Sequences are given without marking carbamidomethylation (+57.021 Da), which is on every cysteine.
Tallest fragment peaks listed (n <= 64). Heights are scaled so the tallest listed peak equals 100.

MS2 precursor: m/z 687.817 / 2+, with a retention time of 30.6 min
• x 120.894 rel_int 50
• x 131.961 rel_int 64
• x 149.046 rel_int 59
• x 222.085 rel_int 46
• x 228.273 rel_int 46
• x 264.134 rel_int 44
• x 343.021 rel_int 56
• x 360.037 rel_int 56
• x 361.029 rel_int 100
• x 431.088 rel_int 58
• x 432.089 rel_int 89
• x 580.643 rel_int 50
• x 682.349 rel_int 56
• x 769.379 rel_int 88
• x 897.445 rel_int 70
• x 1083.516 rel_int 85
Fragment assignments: 682.349 = y6, 769.379 = y7, 897.445 = y8, 1083.516 = y10, 264.134 = a2
Candidates:
1) QYGEQSSSYLGR	0.90
Modified residues: none; Elemental formula: C58H87N17O22; Calculated mass: 1373.6212 Da; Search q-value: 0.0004

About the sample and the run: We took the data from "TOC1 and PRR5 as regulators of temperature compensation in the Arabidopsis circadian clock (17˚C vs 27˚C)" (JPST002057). Source organism: Arabidopsis thaliana. Digested with trypsin. The mass spectrometer used was Orbitrap Exploris 480, with HCD as the fragmentation method.